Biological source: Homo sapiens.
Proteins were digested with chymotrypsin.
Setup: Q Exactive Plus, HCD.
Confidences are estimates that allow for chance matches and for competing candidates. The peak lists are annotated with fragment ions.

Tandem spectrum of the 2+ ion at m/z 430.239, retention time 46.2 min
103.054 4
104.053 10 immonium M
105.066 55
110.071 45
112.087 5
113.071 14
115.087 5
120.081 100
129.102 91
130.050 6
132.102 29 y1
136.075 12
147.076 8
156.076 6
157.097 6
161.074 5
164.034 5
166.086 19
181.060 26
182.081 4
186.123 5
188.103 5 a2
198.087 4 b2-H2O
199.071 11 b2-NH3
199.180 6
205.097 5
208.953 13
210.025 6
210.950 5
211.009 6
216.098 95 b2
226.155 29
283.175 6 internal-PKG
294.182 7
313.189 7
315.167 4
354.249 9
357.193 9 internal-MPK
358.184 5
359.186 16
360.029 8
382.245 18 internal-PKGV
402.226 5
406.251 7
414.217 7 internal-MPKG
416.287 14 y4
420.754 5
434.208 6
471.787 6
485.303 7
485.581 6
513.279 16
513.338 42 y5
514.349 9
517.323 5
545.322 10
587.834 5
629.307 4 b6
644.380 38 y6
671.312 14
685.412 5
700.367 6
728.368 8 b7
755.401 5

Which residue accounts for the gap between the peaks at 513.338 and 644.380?
Here the gap is 131.042, a match for methionine (M) with its residue mass of 131.040.

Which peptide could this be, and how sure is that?
SQMPKGVL
Estimated confidence: 0.99

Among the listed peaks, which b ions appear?
b2, b6 and b7.